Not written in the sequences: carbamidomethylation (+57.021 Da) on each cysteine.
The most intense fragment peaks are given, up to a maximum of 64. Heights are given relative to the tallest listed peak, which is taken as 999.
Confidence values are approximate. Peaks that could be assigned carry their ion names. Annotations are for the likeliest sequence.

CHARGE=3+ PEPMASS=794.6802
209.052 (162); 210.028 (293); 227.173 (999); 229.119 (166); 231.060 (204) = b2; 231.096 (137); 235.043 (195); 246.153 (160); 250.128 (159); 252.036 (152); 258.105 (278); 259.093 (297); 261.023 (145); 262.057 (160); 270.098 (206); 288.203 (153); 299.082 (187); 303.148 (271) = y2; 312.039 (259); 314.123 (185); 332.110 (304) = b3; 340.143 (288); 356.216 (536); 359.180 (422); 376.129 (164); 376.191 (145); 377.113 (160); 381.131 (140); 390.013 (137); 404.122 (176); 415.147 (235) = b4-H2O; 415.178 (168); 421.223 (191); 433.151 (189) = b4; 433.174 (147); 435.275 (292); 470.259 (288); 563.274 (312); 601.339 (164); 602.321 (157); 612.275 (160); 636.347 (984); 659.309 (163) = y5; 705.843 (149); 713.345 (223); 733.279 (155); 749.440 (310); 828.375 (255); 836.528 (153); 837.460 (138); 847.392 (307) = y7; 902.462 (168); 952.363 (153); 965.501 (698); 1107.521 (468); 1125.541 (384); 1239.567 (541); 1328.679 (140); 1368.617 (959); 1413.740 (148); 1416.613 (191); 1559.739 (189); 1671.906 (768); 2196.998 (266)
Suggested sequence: DDTTLNTAQEEESTTSENLHF [high]
Calculated monoisotopic mass: 2381.0143 Da; Precursor error: +1.9 ppm; Matched intensity: 10%; Cleavages seen: 6 of 20; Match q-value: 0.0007; Source protein: Small ribosomal subunit protein mS23 (RSM25, P40496); Position in protein: 244-264; Observed mass: 2381.019 Da

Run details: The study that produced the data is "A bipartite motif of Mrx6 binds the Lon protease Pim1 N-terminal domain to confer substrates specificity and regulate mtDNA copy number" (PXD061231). Organism: Saccharomyces cerevisiae. Sample conditions: material: mitochondria. For digestion, trypsin was used. The data come from impact II. The peak lists were processed by MaxQuant, which moves fragments of known charge to their 1+ m/z.